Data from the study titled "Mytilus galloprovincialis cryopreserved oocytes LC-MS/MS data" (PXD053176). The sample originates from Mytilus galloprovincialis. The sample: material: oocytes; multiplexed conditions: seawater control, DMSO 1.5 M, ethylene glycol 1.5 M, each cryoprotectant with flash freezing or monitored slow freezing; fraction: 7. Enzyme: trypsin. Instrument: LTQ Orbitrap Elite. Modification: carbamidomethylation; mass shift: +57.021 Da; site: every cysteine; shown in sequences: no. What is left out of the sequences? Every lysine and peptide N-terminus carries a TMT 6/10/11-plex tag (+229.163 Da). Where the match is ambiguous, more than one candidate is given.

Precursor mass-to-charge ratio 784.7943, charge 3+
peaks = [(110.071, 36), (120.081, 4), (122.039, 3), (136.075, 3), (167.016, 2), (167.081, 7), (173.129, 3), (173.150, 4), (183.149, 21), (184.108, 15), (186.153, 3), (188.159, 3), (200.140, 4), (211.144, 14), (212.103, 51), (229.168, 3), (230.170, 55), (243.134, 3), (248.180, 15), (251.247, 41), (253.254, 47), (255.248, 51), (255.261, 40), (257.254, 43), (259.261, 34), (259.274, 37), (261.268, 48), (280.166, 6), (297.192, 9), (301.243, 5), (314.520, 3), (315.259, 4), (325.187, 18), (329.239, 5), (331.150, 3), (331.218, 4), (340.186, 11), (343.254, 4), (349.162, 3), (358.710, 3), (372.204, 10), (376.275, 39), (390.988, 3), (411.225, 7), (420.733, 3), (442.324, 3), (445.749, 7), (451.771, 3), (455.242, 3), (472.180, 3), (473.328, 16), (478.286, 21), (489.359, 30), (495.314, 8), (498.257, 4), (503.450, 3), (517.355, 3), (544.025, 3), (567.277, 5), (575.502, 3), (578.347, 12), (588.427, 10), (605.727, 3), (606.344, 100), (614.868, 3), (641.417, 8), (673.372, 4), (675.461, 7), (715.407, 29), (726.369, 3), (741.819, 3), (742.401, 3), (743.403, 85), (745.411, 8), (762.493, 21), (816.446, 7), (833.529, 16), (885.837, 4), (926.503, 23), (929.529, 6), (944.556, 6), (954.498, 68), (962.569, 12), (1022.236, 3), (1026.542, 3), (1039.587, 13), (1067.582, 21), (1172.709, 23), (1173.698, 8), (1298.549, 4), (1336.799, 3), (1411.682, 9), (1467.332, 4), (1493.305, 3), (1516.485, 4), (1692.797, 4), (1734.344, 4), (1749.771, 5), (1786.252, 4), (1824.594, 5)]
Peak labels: b3 (606.344), b4 (743.403), b6 (954.498), intact tag (230.170), y1 (376.275), immonium H (110.071), y2 (489.359), a4 (715.407), a6 (926.503), y9 (1172.709), b2 (478.286), b7 (1067.582), y5 (762.493), int(PNI) (325.187), y6 (833.529), a7 (1039.587), y7 (962.569), a3 (578.347), int(PLE) (340.186), y3 (588.427), b4++ (372.204), y4 (675.461), int(PLEA) (411.225), y15-NH3++ (929.529), y7-H2O (944.556), b1 (331.218), int(PLEAS) (498.257), immonium F (120.081), int(HPN) (349.162), b5++ (420.733)
Sequences that fit:
- TFQHPNIIPLEASSVIK, 99%
Chemical formula: C103[13C]8H180N24[15N]2O29 | Calculated monoisotopic mass: 2351.3619 Da | Precursor mass error: -0.3 ppm | Explained intensity: 50% | Cleavages seen: 15 of 16 | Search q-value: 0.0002 | Measured neutral mass: 2351.361 Da | Order taken from the database: P9-L10